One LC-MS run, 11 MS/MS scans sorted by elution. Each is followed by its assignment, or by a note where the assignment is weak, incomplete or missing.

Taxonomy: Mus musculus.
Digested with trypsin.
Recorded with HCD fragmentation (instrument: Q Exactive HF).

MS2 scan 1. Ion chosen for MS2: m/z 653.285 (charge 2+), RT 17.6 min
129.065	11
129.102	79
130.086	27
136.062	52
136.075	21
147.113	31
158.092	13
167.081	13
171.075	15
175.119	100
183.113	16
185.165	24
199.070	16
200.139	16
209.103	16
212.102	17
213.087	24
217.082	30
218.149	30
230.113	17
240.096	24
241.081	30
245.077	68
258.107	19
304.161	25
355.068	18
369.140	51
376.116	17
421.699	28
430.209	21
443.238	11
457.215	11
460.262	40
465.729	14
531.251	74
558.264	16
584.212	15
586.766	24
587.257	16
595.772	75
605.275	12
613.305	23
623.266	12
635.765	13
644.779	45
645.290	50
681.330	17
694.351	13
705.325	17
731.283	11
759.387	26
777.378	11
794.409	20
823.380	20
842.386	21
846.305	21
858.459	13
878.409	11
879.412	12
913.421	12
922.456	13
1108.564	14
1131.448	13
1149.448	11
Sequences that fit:
1. DEMAHFDRER 0.99
Neutral mass: 1304.555 Da; Cleavage: one end was not made by the enzyme
Peak annotations:
129.065	11	n/a
129.102	79	n/a
130.086	27	n/a
136.062	52	n/a
136.075	21	n/a
147.113	31	n/a
158.092	13	y1-NH3
167.081	13	n/a
171.075	15	n/a
175.119	100	y1
183.113	16	n/a
185.165	24	n/a
199.070	16	n/a
200.139	16	n/a
209.103	16	int AH
212.102	17	n/a
213.087	24	n/a
217.082	30	a2
218.149	30	n/a
230.113	17	n/a
240.096	24	n/a
241.081	30	n/a
245.077	68	b2
258.107	19	n/a
304.161	25	y2
355.068	18	n/a
369.140	51	n/a
376.116	17	b3
421.699	28	y6-NH3²⁺
430.209	21	y6²⁺
443.238	11	y3-NH3
457.215	11	y7-NH3²⁺
460.262	40	y3
465.729	14	y7²⁺
531.251	74	y8²⁺
558.264	16	y4-NH3
584.212	15	b5
586.766	24	y9-H2O²⁺
587.257	16	y9-NH3²⁺
595.772	75	y9²⁺
605.275	12	n/a
613.305	23	n/a
623.266	12	n/a
635.765	13	n/a
644.779	45	prec-NH3²⁺
645.290	50	n/a
681.330	17	n/a
694.351	13	n/a
705.325	17	y5-NH3
731.283	11	b6
759.387	26	n/a
777.378	11	n/a
794.409	20	n/a
823.380	20	n/a
842.386	21	y6-NH3
846.305	21	b7
858.459	13	n/a
878.409	11	n/a
879.412	12	n/a
913.421	12	y7-NH3
922.456	13	n/a
1108.564	14	n/a
1131.448	13	b9
1149.448	11	n/a

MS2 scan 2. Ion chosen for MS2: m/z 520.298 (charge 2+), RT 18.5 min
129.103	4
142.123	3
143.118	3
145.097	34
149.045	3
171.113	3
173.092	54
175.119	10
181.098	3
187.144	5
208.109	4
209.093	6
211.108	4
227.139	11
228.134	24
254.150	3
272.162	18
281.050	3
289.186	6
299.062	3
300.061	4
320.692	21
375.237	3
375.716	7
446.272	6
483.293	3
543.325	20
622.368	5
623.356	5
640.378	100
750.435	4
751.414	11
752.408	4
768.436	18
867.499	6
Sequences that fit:
1. TAVQPPATVR 0.99
Neutral mass: 1038.581 Da; Cleavage: one end was not made by the enzyme
Peak annotations:
129.103	4	n/a
142.123	3	n/a
143.118	3	int AV-CO
145.097	34	a2
149.045	3	n/a
171.113	3	int AV
173.092	54	b2
175.119	10	y1
181.098	3	n/a
187.144	5	n/a
208.109	4	n/a
209.093	6	n/a
211.108	4	n/a
227.139	11	n/a
228.134	24	int VQ
254.150	3	b3-H2O
272.162	18	b3
281.050	3	n/a
289.186	6	n/a
299.062	3	n/a
300.061	4	n/a
320.692	21	y6²⁺
375.237	3	y3
375.716	7	y7-H2O²⁺
446.272	6	y4
483.293	3	n/a
543.325	20	y5
622.368	5	y6-H2O
623.356	5	y6-NH3
640.378	100	y6
750.435	4	n/a
751.414	11	y7-NH3
752.408	4	n/a
768.436	18	y7
867.499	6	y8

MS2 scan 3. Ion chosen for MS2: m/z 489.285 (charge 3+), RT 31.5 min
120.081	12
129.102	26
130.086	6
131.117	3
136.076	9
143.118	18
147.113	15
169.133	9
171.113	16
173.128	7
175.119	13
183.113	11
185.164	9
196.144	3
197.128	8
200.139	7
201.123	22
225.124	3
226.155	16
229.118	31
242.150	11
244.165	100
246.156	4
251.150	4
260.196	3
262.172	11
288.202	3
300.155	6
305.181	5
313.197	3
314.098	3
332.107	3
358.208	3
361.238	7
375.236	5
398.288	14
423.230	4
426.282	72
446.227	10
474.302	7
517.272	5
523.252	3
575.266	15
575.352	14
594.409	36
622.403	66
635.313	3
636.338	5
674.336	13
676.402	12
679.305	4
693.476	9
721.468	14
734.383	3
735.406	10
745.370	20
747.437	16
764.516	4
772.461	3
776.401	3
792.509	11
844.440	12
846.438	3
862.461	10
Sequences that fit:
1. RVGIPVVAVESDPK 0.99
Neutral mass: 1464.833 Da; Cleavage: one end was not made by the enzyme
Peak annotations:
120.081	12	b2-NH3²⁺
129.102	26	y1-H2O
130.086	6	y1-NH3
131.117	3	n/a
136.076	9	n/a
143.118	18	int GI-CO
147.113	15	y1
169.133	9	int PV-CO
171.113	16	int GI
173.128	7	n/a
175.119	13	n/a
183.113	11	n/a
185.164	9	n/a
196.144	3	n/a
197.128	8	int PV
200.139	7	n/a
201.123	22	int VE-CO
225.124	3	n/a
226.155	16	y2-H2O
229.118	31	int VE
242.150	11	n/a
244.165	100	y2
246.156	4	n/a
251.150	4	n/a
260.196	3	n/a
262.172	11	b5²⁺
288.202	3	n/a
300.155	6	int AVE
305.181	5	n/a
313.197	3	b3
314.098	3	int ESD-H2O
332.107	3	int ESD
358.208	3	n/a
361.238	7	b7²⁺
375.236	5	n/a
398.288	14	a4
423.230	4	n/a
426.282	72	b4
446.227	10	y4
474.302	7	n/a
517.272	5	n/a
523.252	3	n/a
575.266	15	y5
575.352	14	n/a
594.409	36	a6
622.403	66	b6
635.313	3	n/a
636.338	5	n/a
674.336	13	y6
676.402	12	n/a
679.305	4	n/a
693.476	9	a7
721.468	14	b7
734.383	3	n/a
735.406	10	n/a
745.370	20	y7
747.437	16	n/a
764.516	4	a8
772.461	3	n/a
776.401	3	n/a
792.509	11	b8
844.440	12	y8
846.438	3	n/a
862.461	10	n/a

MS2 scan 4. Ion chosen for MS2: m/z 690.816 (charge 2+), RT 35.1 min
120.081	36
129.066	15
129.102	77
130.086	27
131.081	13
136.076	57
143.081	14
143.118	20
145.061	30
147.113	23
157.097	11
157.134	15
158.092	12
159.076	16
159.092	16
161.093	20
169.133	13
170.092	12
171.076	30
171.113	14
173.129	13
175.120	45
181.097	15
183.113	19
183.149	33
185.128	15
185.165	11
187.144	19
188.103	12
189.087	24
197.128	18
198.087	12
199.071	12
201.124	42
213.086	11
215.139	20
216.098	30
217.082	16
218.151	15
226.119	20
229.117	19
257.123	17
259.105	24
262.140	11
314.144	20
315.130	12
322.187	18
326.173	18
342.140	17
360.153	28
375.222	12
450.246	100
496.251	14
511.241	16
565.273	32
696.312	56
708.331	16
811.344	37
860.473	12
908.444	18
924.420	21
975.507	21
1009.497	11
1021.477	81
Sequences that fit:
1. SGNTPLDMN(+0.98)QFR 0.98
Neutral mass: 1379.617 Da
Peak annotations:
120.081	36	imm. F
129.066	15	n/a
129.102	77	n/a
130.086	27	n/a
131.081	13	n/a
136.076	57	n/a
143.081	14	n/a
143.118	20	n/a
145.061	30	b2
147.113	23	n/a
157.097	11	n/a
157.134	15	n/a
158.092	12	y1-NH3
159.076	16	n/a
159.092	16	n/a
161.093	20	n/a
169.133	13	n/a
170.092	12	n/a
171.076	30	n/a
171.113	14	n/a
173.129	13	n/a
175.120	45	y1
181.097	15	n/a
183.113	19	n/a
183.149	33	n/a
185.128	15	n/a
185.165	11	n/a
187.144	19	n/a
188.103	12	n/a
189.087	24	n/a
197.128	18	n/a
198.087	12	n/a
199.071	12	n/a
201.124	42	n/a
213.086	11	n/a
215.139	20	n/a
216.098	30	n/a
217.082	16	n/a
218.151	15	n/a
226.119	20	n/a
229.117	19	n/a
257.123	17	n/a
259.105	24	b3
262.140	11	n/a
314.144	20	n/a
315.130	12	n/a
322.187	18	y2
326.173	18	int PLD
342.140	17	b4-H2O
360.153	28	b4
375.222	12	n/a
450.246	100	y3
496.251	14	n/a
511.241	16	y8²⁺
565.273	32	y4
696.312	56	y5
708.331	16	n/a
811.344	37	y6
860.473	12	n/a
908.444	18	n/a
924.420	21	y7
975.507	21	n/a
1009.497	11	n/a
1021.477	81	y8

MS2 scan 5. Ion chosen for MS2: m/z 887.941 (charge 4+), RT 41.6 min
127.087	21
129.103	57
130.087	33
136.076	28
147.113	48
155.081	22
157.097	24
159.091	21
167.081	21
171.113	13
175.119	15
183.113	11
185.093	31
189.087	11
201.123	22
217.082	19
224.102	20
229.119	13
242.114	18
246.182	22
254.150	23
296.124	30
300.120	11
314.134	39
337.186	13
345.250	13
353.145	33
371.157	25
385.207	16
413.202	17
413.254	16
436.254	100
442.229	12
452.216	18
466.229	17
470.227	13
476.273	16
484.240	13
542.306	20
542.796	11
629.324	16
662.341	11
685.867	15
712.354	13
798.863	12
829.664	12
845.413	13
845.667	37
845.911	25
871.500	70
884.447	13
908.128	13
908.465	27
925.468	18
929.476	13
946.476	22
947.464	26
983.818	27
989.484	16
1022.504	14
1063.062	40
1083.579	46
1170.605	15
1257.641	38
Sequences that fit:
1. IGPSEVEN(+0.98)ALM(+15.99)EHPAVSETAVISSPDPSRGEVVK 0.75
2. IGPSEVENALM(+15.99)EHPAVSETAVISSPDPSRGEVVK picked at isotope +1 0.10
A deamidated peptide is hard to tell from a heavier isotope of the unmodified one.
Neutral mass: 3547.735 Da
Peak annotations, assuming the first:
127.087	21	int GP-CO
129.103	57	y1-H2O
130.087	33	y1-NH3
136.076	28	n/a
147.113	48	y1
155.081	22	int GP
157.097	24	int PS-CO
159.091	21	n/a
167.081	21	int PS-H2O
171.113	13	b2
175.119	15	n/a
183.113	11	int IS-H2O
185.093	31	int PS
189.087	11	int SE-CO
201.123	22	int IS
217.082	19	int SE
224.102	20	int GPS-H2O
229.119	13	int EV
242.114	18	int GPS
246.182	22	y2
254.150	23	n/a
296.124	30	int PSE-H2O
300.120	11	int SPD
314.134	39	int PSE
337.186	13	b4-H2O
345.250	13	y3
353.145	33	n/a
371.157	25	int GPSE
385.207	16	int ISSP
413.202	17	int PSEV
413.254	16	n/a
436.254	100	y8²⁺
442.229	12	n/a
452.216	18	n/a
466.229	17	b5-H2O
470.227	13	n/a
476.273	16	n/a
484.240	13	b5
542.306	20	n/a
542.796	11	n/a
629.324	16	y12²⁺
662.341	11	n/a
685.867	15	y13²⁺
712.354	13	b7
798.863	12	n/a
829.664	12	n/a
845.413	13	y32⁴⁺
845.667	37	y32⁴⁺+i
845.911	25	y32⁴⁺+2i
871.500	70	y8
884.447	13	y25³⁺
908.128	13	y26³⁺
908.465	27	y26³⁺+i
925.468	18	n/a
929.476	13	y18²⁺
946.476	22	y27³⁺
947.464	26	n/a
983.818	27	n/a
989.484	16	y28³⁺
1022.504	14	y29³⁺
1063.062	40	y21²⁺
1083.579	46	y10
1170.605	15	y11
1257.641	38	y12

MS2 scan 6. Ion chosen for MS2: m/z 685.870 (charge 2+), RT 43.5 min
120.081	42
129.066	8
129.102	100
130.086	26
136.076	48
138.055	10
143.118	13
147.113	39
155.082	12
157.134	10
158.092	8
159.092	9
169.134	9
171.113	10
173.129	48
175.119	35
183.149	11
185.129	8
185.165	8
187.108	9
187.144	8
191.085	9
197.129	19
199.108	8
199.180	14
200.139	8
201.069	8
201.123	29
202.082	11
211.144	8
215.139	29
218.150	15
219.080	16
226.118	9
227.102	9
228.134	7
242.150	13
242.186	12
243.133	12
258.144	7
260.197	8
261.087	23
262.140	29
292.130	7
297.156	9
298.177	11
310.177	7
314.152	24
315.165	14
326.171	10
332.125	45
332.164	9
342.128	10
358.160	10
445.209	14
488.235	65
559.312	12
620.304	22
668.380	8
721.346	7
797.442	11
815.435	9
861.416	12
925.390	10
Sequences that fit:
1. NSLQLTLYQYK 0.50
Neutral mass: 1369.725 Da
Peak annotations:
120.081	42	n/a
129.066	8	n/a
129.102	100	y1-H2O
130.086	26	y1-NH3
136.076	48	imm. Y
138.055	10	n/a
143.118	13	n/a
147.113	39	y1
155.082	12	n/a
157.134	10	n/a
158.092	8	n/a
159.092	9	n/a
169.134	9	n/a
171.113	10	n/a
173.129	48	n/a
175.119	35	n/a
183.149	11	n/a
185.129	8	n/a
185.165	8	n/a
187.108	9	n/a
187.144	8	n/a
191.085	9	n/a
197.129	19	n/a
199.108	8	n/a
199.180	14	n/a
200.139	8	n/a
201.069	8	n/a
201.123	29	n/a
202.082	11	b2
211.144	8	n/a
215.139	29	n/a
218.150	15	n/a
219.080	16	n/a
226.118	9	n/a
227.102	9	n/a
228.134	7	n/a
242.150	13	n/a
242.186	12	n/a
243.133	12	n/a
258.144	7	n/a
260.197	8	n/a
261.087	23	n/a
262.140	29	n/a
292.130	7	n/a
297.156	9	b3-H2O
298.177	11	n/a
310.177	7	y2
314.152	24	n/a
315.165	14	b3
326.171	10	n/a
332.125	45	n/a
332.164	9	n/a
342.128	10	n/a
358.160	10	n/a
445.209	14	n/a
488.235	65	n/a
559.312	12	n/a
620.304	22	n/a
668.380	8	n/a
721.346	7	n/a
797.442	11	n/a
815.435	9	y6
861.416	12	n/a
925.390	10	n/a

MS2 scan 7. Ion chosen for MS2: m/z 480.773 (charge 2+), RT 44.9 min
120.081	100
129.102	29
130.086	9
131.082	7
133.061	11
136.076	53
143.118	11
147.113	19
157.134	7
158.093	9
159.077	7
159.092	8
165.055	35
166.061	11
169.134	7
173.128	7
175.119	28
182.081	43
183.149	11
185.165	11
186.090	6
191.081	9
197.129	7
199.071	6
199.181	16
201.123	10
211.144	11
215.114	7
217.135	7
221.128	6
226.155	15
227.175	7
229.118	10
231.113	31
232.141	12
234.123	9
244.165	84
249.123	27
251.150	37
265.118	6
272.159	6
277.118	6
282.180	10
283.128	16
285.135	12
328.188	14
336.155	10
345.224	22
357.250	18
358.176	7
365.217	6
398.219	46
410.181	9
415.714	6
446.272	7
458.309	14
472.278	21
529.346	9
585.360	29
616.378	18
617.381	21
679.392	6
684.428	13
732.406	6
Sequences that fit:
1. EFVLDLPK 0.99
Neutral mass: 959.531 Da; Cleavage: one end was not made by the enzyme
Peak annotations:
120.081	100	imm. F
129.102	29	y1-H2O
130.086	9	y1-NH3
131.082	7	n/a
133.061	11	n/a
136.076	53	n/a
143.118	11	n/a
147.113	19	y1
157.134	7	n/a
158.093	9	n/a
159.077	7	n/a
159.092	8	n/a
165.055	35	n/a
166.061	11	n/a
169.134	7	n/a
173.128	7	n/a
175.119	28	n/a
182.081	43	n/a
183.149	11	n/a
185.165	11	n/a
186.090	6	n/a
191.081	9	n/a
197.129	7	n/a
199.071	6	n/a
199.181	16	n/a
201.123	10	n/a
211.144	11	n/a
215.114	7	n/a
217.135	7	n/a
221.128	6	n/a
226.155	15	y2-H2O
227.175	7	n/a
229.118	10	n/a
231.113	31	n/a
232.141	12	n/a
234.123	9	n/a
244.165	84	y2
249.123	27	a2
251.150	37	n/a
265.118	6	n/a
272.159	6	n/a
277.118	6	b2
282.180	10	n/a
283.128	16	n/a
285.135	12	n/a
328.188	14	int VLD
336.155	10	n/a
345.224	22	n/a
357.250	18	y3
358.176	7	b3-H2O
365.217	6	n/a
398.219	46	n/a
410.181	9	n/a
415.714	6	n/a
446.272	7	n/a
458.309	14	n/a
472.278	21	y4
529.346	9	n/a
585.360	29	y5
616.378	18	n/a
617.381	21	n/a
679.392	6	n/a
684.428	13	y6
732.406	6	n/a

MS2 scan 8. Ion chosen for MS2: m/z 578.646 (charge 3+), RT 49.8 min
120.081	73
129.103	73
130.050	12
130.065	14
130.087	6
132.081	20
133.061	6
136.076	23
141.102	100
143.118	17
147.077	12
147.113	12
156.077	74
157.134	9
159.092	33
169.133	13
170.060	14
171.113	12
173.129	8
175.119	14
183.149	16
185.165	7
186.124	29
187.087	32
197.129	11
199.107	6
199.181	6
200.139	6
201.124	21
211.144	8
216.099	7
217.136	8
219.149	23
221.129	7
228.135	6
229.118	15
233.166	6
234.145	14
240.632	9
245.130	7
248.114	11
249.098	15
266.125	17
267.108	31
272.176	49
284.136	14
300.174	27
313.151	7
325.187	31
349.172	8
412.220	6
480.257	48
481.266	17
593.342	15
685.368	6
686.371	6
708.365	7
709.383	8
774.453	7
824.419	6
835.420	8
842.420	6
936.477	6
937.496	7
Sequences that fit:
1. LWEAGKLDLDLPVQH 0.98
Neutral mass: 1732.916 Da; Cleavage: one end was not made by the enzyme
Peak annotations:
120.081	73	n/a
129.103	73	n/a
130.050	12	n/a
130.065	14	n/a
130.087	6	n/a
132.081	20	n/a
133.061	6	n/a
136.076	23	n/a
141.102	100	n/a
143.118	17	n/a
147.077	12	n/a
147.113	12	n/a
156.077	74	y1
157.134	9	n/a
159.092	33	imm. W
169.133	13	n/a
170.060	14	n/a
171.113	12	n/a
173.129	8	n/a
175.119	14	n/a
183.149	16	n/a
185.165	7	n/a
186.124	29	n/a
187.087	32	n/a
197.129	11	n/a
199.107	6	n/a
199.181	6	n/a
200.139	6	n/a
201.124	21	n/a
211.144	8	n/a
216.099	7	n/a
217.136	8	n/a
219.149	23	n/a
221.129	7	n/a
228.135	6	n/a
229.118	15	n/a
233.166	6	n/a
234.145	14	n/a
240.632	9	y4²⁺
245.130	7	n/a
248.114	11	n/a
249.098	15	n/a
266.125	17	y2-H2O
267.108	31	y2-NH3
272.176	49	a2
284.136	14	y2
300.174	27	b2
313.151	7	n/a
325.187	31	int PVQ
349.172	8	n/a
412.220	6	n/a
480.257	48	y4
481.266	17	n/a
593.342	15	y5
685.368	6	b6
686.371	6	n/a
708.365	7	y6
709.383	8	n/a
774.453	7	n/a
824.419	6	n/a
835.420	8	n/a
842.420	6	n/a
936.477	6	y8
937.496	7	n/a

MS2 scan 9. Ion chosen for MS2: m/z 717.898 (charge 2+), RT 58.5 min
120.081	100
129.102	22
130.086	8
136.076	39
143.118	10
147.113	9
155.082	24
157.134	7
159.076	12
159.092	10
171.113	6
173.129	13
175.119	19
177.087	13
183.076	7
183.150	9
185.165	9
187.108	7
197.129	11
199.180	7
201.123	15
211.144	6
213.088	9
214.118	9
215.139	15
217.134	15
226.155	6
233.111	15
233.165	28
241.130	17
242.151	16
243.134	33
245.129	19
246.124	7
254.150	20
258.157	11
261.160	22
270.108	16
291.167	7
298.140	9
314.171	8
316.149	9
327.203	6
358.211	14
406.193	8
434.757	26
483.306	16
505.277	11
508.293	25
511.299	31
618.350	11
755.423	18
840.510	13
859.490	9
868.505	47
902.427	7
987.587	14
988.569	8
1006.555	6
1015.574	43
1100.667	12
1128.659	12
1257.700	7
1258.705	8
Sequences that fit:
1. VTDLFLQLVDSGK 0.95
Neutral mass: 1433.781 Da; Cleavage: one end was not made by the enzyme
Peak annotations:
120.081	100	imm. F
129.102	22	y1-H2O
130.086	8	y1-NH3
136.076	39	n/a
143.118	10	n/a
147.113	9	y1
155.082	24	n/a
157.134	7	n/a
159.076	12	n/a
159.092	10	n/a
171.113	6	n/a
173.129	13	a2
175.119	19	n/a
177.087	13	n/a
183.076	7	n/a
183.150	9	n/a
185.165	9	n/a
187.108	7	y2-NH3
197.129	11	n/a
199.180	7	n/a
201.123	15	b2
211.144	6	n/a
213.088	9	n/a
214.118	9	n/a
215.139	15	n/a
217.134	15	n/a
226.155	6	n/a
233.111	15	n/a
233.165	28	n/a
241.130	17	n/a
242.151	16	n/a
243.134	33	n/a
245.129	19	n/a
246.124	7	n/a
254.150	20	n/a
258.157	11	n/a
261.160	22	n/a
270.108	16	n/a
291.167	7	y3
298.140	9	b3-H2O
314.171	8	n/a
316.149	9	b3
327.203	6	n/a
358.211	14	n/a
406.193	8	y4
434.757	26	n/a
483.306	16	n/a
505.277	11	n/a
508.293	25	n/a
511.299	31	n/a
618.350	11	y6
755.423	18	n/a
840.510	13	n/a
859.490	9	y8
868.505	47	n/a
902.427	7	n/a
987.587	14	n/a
988.569	8	n/a
1006.555	6	y9
1015.574	43	n/a
1100.667	12	n/a
1128.659	12	n/a
1257.700	7	n/a
1258.705	8	n/a

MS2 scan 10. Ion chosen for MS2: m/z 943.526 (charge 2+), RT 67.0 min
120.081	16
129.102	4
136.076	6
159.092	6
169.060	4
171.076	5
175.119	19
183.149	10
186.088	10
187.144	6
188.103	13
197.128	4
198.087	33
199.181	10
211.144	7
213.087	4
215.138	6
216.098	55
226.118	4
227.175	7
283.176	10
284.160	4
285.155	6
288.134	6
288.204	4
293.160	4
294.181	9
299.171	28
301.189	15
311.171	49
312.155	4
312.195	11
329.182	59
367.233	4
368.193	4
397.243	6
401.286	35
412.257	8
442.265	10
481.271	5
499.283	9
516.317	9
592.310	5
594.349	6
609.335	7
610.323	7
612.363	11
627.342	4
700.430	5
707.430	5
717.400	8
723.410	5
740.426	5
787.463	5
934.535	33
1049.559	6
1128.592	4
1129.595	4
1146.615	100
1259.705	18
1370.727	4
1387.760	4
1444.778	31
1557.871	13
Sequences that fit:
1. NTIIGQLPDFSAIDLIR 0.99
Neutral mass: 1885.037 Da; Cleavage: one end was not made by the enzyme
Peak annotations:
120.081	16	imm. F
129.102	4	n/a
136.076	6	n/a
159.092	6	n/a
169.060	4	n/a
171.076	5	n/a
175.119	19	y1
183.149	10	int LP-CO
186.088	10	int GQ
187.144	6	int TI-CO
188.103	13	a2
197.128	4	int TI-H2O
198.087	33	b2-H2O
199.181	10	int II-CO
211.144	7	int LP
213.087	4	int PD
215.138	6	int TI
216.098	55	b2
226.118	4	n/a
227.175	7	int II
283.176	10	n/a
284.160	4	n/a
285.155	6	n/a
288.134	6	n/a
288.204	4	y2
293.160	4	n/a
294.181	9	n/a
299.171	28	int IGQ
301.189	15	a3
311.171	49	b3-H2O
312.155	4	b3-NH3
312.195	11	n/a
329.182	59	b3
367.233	4	n/a
368.193	4	n/a
397.243	6	n/a
401.286	35	y3
412.257	8	int IIGQ
442.265	10	b4
481.271	5	b5-H2O
499.283	9	b5
516.317	9	y4
592.310	5	n/a
594.349	6	n/a
609.335	7	b6-H2O
610.323	7	b6-NH3
612.363	11	y5-NH3
627.342	4	b6
700.430	5	y6
707.430	5	n/a
717.400	8	n/a
723.410	5	b7-NH3
740.426	5	b7
787.463	5	y7
934.535	33	y8
1049.559	6	y9
1128.592	4	y10-H2O
1129.595	4	y10-NH3
1146.615	100	y10
1259.705	18	y11
1370.727	4	b13
1387.760	4	y12
1444.778	31	y13
1557.871	13	y14

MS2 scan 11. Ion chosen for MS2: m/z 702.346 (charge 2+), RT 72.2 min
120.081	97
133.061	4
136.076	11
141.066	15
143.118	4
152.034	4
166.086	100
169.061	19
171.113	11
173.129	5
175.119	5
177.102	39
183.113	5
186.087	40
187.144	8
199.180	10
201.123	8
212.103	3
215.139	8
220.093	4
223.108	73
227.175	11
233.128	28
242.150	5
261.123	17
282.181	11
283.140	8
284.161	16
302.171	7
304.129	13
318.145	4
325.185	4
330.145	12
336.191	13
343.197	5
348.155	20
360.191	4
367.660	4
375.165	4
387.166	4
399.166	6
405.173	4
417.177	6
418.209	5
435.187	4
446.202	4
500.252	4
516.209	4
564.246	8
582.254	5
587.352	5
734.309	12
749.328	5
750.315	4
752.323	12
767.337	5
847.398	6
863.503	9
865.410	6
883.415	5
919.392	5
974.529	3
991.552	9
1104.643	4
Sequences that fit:
1. ANPYSSFSTLLGF 0.99
Neutral mass: 1402.677 Da; Cleavage: one end was not made by the enzyme
Peak annotations:
120.081	97	imm. F
133.061	4	n/a
136.076	11	imm. Y
141.066	15	n/a
143.118	4	int LG-CO
152.034	4	n/a
166.086	100	y1
169.061	19	b2-NH3
171.113	11	int LG
173.129	5	n/a
175.119	5	n/a
177.102	39	n/a
183.113	5	n/a
186.087	40	b2
187.144	8	int TL-CO
199.180	10	int LL-CO
201.123	8	n/a
212.103	3	int NP
215.139	8	int TL
220.093	4	n/a
223.108	73	y2
227.175	11	int LL
233.128	28	int PY-CO
242.150	5	n/a
261.123	17	int PY
282.181	11	n/a
283.140	8	b3
284.161	16	int STL-H2O
302.171	7	int STL
304.129	13	n/a
318.145	4	n/a
325.185	4	n/a
330.145	12	int PYS-H2O
336.191	13	y3
343.197	5	n/a
348.155	20	int PYS
360.191	4	n/a
367.660	4	n/a
375.165	4	int NPY
387.166	4	n/a
399.166	6	n/a
405.173	4	n/a
417.177	6	n/a
418.209	5	a4
435.187	4	int PYSS
446.202	4	b4
500.252	4	n/a
516.209	4	b5-NH3
564.246	8	n/a
582.254	5	int PYSSF
587.352	5	n/a
734.309	12	n/a
749.328	5	b7-H2O
750.315	4	b7-NH3
752.323	12	n/a
767.337	5	b7
847.398	6	n/a
863.503	9	n/a
865.410	6	n/a
883.415	5	n/a
919.392	5	n/a
974.529	3	n/a
991.552	9	n/a
1104.643	4	n/a